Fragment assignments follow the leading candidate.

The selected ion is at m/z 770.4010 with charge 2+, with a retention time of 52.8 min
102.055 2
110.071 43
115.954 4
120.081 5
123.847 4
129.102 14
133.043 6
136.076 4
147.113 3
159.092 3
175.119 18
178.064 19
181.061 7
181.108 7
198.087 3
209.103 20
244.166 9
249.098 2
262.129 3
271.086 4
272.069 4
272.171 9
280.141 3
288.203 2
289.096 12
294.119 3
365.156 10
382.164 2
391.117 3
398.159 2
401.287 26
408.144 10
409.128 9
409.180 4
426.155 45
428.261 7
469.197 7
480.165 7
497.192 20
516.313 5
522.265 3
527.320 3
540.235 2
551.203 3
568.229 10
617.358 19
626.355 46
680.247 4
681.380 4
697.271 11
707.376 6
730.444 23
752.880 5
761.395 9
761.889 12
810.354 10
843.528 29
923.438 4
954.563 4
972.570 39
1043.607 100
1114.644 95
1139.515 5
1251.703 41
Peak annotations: 175.12 y1, 288.20 y2, 401.29 y3, 516.31 y4, 617.36 y5, 730.44 y6, 843.53 y7, 972.57 y8, 1043.61 y9, 1114.64 y10, 1251.70 y11, 626.36 y11²⁺, 289.10 b2, 426.16 b3, 497.19 b4, 568.23 b5, 697.27 b6, 810.35 b7, 923.44 b8, 1139.52 b10, 954.56 y8-H2O, 681.38 y12-H2O²⁺, 271.09 b2-H2O, 272.07 b2-NH3, 408.14 b3-H2O, 409.13 b3-NH3, 480.17 b4-NH3, 551.20 b5-NH3, 680.25 b6-NH3, 133.04 a1, 398.16 a3, 469.20 a4, 540.24 a5, 761.40 p-H2O²⁺, 761.89 p-NH3²⁺, 181.11 int HA-CO, 209.10 int HA, 280.14 int HAA, 409.18 int HAAE, 102.06 imm E, 110.07 imm H
Peptide candidates:
1) C[Carbamidomethyl]QHAAEIITDLLR, 99%
Elemental formula: C65H110N20O21S; Theoretical neutral mass: 1538.7875 Da; Precursor mass error: -0.0 ppm; Matched intensity: 85%; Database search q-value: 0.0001; Neutral mass: 1538.787 Da; Order not fixed by the main ion series: C1-Q2

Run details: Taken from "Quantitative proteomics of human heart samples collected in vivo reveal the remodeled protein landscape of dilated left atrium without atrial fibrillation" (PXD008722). The material is from Homo sapiens. Sample details: material: right atrium biopsy; clinical group: mitral valve regurgitation; fraction: 3. The proteins had been digested by trypsin. Tandem mass spectra were obtained on Q Exactive by means of HCD fragmentation.